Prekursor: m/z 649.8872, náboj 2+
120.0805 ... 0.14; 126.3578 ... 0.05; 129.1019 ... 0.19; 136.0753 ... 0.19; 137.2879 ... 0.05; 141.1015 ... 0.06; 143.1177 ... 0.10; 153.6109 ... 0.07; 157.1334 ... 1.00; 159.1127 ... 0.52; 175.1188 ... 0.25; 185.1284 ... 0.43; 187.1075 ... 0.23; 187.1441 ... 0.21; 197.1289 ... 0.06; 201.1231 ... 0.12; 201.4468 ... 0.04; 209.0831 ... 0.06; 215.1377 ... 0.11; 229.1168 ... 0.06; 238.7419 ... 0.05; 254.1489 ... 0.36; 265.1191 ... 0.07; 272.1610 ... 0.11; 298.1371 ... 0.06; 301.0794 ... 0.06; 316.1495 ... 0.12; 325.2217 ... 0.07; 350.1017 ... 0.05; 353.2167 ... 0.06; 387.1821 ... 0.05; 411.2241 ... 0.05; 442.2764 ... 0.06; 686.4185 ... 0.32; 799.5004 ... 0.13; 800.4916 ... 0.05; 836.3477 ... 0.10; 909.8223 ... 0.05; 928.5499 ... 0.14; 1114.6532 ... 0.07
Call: AISVELPTTIVR
Match confidence: very high, 99%
Error: -0.5 ppm
Bond coverage: 6 of 11
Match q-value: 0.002
Residues whose order the peaks leave open: A1-I2, P7-V11
Fragment annotation:
a2: 157.1334
SV-CO internal: 159.1127
y1: 175.1188
b2: 185.1284
SV internal: 187.1075
TI-CO internal: 187.1441
TI-H2O internal: 197.1289
IS internal: 201.1231
TI internal: 215.1377
VE internal: 229.1168
b3-H2O: 254.1489
b3: 272.1610
SVE-H2O internal: 298.1371
SVE internal: 316.1495
b4-H2O: 353.2167
y6: 686.4185
y7: 799.5004
y8: 928.5499
y10: 1114.6532

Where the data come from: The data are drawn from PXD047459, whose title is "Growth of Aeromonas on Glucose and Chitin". Organisms in this study: Aeromonas bestiarum and Aeromonas rivuli. Experimental condition: strain: DSM 13956; material: culture supernatant (secretome); medium: M9 minimal medium with amorphous chitin 0.5 g/L. The enzyme used for digestion was trypsin. Acquisition details: instrument Q Exactive HF, fragmentation HCD.